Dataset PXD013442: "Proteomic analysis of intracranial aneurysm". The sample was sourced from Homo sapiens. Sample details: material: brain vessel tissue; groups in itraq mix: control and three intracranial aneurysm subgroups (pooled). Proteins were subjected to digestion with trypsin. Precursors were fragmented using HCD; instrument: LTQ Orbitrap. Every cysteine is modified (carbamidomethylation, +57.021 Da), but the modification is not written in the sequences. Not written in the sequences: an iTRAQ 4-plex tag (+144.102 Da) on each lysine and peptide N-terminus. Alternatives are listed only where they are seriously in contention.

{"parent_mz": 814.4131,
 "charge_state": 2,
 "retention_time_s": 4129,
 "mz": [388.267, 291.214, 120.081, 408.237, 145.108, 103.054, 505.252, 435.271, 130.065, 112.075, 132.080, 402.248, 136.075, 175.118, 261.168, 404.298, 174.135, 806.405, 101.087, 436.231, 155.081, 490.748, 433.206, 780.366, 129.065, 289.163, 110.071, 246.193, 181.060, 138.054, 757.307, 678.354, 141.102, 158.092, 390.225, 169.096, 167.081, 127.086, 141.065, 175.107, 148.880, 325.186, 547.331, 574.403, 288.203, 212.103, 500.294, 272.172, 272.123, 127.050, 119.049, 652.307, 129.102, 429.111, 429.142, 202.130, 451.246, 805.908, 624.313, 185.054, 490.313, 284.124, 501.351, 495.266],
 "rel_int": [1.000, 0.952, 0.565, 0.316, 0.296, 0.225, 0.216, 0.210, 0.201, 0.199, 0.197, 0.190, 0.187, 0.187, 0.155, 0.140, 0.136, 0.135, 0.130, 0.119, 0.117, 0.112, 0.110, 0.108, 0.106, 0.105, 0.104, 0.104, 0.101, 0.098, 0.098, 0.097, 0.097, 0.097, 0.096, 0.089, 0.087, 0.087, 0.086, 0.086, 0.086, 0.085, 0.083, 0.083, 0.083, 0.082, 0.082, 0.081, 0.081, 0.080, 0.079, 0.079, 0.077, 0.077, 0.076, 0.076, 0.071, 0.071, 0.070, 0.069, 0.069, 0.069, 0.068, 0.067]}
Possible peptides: {"GSFSEQGINEFLR": "99%"}
Modifications: only the fixed ones; Elemental formula: C69[13C]3H110N19[15N]O23; Matched intensity: 30%; Backbone bonds with an ion: 9 of 12; From protein: Protein disulfide-isomerase A6 (PDIA6, Q15084); Order not shown by the fragments: S4-E5, G7-I8, N9-E10
Fragment annotation: F immonium (120.081); tag ion (145.108); y1-17 (158.092); a1 (174.135); y1 (175.118); b1 (202.130); a2 (261.168); y2 (288.203); b2 (289.163); a3 (408.237); y3 (435.271); b3 (436.231); b4-18 (505.252); a5 (624.313); b5 (652.307); y5 (678.354); b6 (780.366)